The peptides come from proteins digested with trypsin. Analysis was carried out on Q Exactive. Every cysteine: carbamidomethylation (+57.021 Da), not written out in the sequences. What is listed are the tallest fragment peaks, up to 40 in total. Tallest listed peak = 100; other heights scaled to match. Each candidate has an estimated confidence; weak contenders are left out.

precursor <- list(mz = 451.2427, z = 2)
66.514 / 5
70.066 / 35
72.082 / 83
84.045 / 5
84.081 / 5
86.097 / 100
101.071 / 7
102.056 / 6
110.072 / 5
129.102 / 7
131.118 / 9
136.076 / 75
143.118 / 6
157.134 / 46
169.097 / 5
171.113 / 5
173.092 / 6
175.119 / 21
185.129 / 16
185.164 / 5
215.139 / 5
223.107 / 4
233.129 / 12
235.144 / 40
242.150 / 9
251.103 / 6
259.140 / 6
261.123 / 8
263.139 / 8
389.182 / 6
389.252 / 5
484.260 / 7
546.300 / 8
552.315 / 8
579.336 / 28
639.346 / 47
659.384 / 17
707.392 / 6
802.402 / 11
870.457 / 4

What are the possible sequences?
VYSYLTR (prob. 99%)

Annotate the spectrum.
{"72.08": "immonium V", "86.10": "immonium L/I", "136.08": "immonium Y", "175.12": "y1+", "215.14": "int LT", "223.11": "int YS-CO", "235.14": "a2+", "251.10": "int YS", "259.14": "y2-NH3+", "263.14": "b2+", "389.25": "y3+", "552.32": "y4+", "639.35": "y5+", "802.40": "y6+"}

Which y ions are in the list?
y1, y3, y4, y5 and y6.

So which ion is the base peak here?
For m/z 86.097, the assignment is immonium L/I: the immonium ion of leucine or isoleucine.